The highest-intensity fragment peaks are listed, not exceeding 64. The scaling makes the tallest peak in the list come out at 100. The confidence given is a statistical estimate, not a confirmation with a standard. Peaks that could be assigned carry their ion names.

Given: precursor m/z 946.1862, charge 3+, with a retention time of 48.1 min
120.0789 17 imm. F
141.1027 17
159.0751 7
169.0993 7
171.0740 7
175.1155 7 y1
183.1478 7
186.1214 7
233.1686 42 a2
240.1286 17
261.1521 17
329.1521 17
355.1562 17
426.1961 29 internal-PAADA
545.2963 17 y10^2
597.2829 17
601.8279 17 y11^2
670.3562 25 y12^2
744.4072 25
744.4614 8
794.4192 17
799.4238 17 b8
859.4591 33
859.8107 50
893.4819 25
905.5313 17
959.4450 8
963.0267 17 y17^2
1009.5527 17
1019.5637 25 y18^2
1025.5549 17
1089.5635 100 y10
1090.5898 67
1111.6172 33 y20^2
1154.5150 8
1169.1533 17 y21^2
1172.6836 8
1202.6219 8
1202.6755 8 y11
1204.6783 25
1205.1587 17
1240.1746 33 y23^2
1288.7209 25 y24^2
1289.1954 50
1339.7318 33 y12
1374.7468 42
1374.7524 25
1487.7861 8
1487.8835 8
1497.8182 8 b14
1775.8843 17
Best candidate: FLPAADALLEMIVLHLPSPVTAQAYR
ID confidence: fairly confident, 90%
PTMs: none | Precursor error: +0.4 ppm | Share of listed intensity explained: 42% | Backbone bonds with an ion: 10 of 25 | Neutral mass: 2835.537 Da

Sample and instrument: Protease used: trypsin. Mass spectrometer used: TripleTOF 6600+.